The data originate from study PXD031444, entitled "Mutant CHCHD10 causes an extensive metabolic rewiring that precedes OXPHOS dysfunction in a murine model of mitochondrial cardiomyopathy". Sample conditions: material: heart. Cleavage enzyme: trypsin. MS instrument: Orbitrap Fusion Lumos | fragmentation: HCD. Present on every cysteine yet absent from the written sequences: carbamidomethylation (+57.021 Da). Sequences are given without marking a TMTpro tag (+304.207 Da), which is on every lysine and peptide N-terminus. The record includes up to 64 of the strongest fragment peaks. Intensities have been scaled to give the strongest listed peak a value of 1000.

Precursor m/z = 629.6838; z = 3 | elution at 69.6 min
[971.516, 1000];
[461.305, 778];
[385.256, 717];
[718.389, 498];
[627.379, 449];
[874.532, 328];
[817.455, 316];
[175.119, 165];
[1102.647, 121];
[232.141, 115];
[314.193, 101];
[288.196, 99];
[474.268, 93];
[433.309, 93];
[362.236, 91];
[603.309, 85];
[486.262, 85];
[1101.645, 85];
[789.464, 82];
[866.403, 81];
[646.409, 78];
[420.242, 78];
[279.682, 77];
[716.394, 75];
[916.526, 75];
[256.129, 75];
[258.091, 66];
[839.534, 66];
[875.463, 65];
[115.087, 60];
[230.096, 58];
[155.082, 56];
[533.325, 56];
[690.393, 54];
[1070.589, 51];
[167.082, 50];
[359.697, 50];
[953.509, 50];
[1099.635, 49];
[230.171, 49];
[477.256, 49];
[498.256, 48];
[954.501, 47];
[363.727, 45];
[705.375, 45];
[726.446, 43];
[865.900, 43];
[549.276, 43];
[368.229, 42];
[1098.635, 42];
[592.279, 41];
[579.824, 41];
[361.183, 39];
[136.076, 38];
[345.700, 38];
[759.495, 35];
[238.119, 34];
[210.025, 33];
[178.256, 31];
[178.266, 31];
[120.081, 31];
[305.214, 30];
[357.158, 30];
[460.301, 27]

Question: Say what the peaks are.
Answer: y9 = 971.516, b2 = 461.305, b4 = 718.389, b5 = 817.455, y1 = 175.119, y2 = 232.141, y4 = 474.268, a2 = 433.309, b1 = 362.236, y5 = 603.309, y9²⁺ = 486.262, a5 = 789.464, y6 = 716.394, b6 = 916.526, int PGT = 256.129, int PC = 258.091, int PC-CO = 230.096, int PG = 155.082, a4 = 690.393, y9-H2O = 953.509, y9-H2O²⁺ = 477.256, int PGTLE = 498.256, y3 = 361.183, int PGT-H2O = 238.119, tag ion = 305.214, int VPC = 357.158

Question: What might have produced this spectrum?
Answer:
1. GVPCVVPGTLEIEGR - 0.98

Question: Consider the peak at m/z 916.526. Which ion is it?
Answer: At m/z 916.526 the ion is b6, which denotes the first 6 residues (GVPCVV), charge 1+.

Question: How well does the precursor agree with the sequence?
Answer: m/z calculated: 629.6825. Resulting error: +2.1 ppm.